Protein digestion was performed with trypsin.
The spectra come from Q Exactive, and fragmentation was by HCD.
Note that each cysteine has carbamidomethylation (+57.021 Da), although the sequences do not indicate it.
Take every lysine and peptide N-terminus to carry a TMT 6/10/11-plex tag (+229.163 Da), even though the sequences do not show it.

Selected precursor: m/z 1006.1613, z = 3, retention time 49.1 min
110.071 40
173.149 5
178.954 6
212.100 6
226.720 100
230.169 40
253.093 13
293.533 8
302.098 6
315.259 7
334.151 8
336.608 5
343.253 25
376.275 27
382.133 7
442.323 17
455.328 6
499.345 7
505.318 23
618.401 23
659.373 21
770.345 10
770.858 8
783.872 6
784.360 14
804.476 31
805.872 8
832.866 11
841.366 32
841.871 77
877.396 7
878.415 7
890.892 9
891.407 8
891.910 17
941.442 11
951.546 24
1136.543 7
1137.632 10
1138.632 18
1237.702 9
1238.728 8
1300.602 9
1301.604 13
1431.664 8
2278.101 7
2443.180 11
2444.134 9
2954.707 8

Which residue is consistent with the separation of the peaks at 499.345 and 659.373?
The residue mass of cysteine (C) with carbamidomethylation is 160.031, which matches the gap of 160.028.

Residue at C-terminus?
K (lysine).

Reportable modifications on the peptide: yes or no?
Negative.

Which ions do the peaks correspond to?
376.28	y1 +K
505.32	y2 +E
618.40	y3 +L
804.48	y4 +W
951.55	y5 +F
1137.63	y6 +W
343.25	b1 +I
442.32	b2 +V
499.35	b3 +G
659.37	b4 +C
1300.60	b11
841.37	b14++ +EHD
890.89	b15++ +V
315.26	a1
212.10	int. PGG
302.10	int. GED
382.13	int. DEH
110.07	imm. H
230.17	intact tag
891.41	b15++ M+1
891.91	b15++ M+2
1301.60	b11 M+1

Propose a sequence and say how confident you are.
{"IVGCPGGEGEDEHDVVWFWLEK": "99%"}

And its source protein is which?
Cytochrome c oxidase subunit 5b-1, mitochondrial (COX5B-1, Q9LW15), residues 119 to 140 (shared; other genes: 5).

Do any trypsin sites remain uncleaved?
There are none.

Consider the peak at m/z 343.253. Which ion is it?
The identity of the m/z 343.253 peak is b1: the first residue (I), charge 1+.

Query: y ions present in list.
y1, y2, y3, y4, y5 and y6.